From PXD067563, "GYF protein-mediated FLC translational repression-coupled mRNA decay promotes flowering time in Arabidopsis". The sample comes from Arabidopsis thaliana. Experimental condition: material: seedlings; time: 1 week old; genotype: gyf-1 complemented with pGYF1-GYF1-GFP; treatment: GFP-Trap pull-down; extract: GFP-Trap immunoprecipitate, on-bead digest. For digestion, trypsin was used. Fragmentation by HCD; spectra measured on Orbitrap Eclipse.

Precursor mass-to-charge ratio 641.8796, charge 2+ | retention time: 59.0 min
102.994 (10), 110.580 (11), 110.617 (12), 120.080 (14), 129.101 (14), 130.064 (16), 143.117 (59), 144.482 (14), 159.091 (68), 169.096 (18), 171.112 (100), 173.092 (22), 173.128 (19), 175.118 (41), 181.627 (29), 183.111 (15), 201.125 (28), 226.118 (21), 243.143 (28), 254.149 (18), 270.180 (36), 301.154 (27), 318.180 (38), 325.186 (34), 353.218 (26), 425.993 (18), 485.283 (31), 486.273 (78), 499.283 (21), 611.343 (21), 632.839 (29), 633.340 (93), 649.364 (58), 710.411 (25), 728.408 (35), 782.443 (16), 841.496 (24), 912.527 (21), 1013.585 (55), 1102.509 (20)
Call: AVVTALNKPAWI
Conf.: 0.99
Modifications: none
Theoretical neutral mass: 1281.7445 Da
Mass error: +0.1 ppm
Explained intensity: 53%
Bonds covered: 7 of 11
Precursor neutral mass: 1281.745 Da
Order taken from the database: A1-V2, N7-K8, P9-A10, W11-I12
Interpreted peaks: 143.12 is a2, 159.09 is immonium W, 169.10 is internal-PA, 171.11 is b2, 173.09 is internal-TA, 173.13 is internal-VT-CO, 183.11 is internal-VT-H2O, 201.13 is internal-VT, 243.14 is internal-NK, 270.18 is b3, 318.18 is y2, 353.22 is b4-H2O, 486.27 is y4, 728.41 is y6, 841.50 is y7, 912.53 is y8, 1013.59 is y9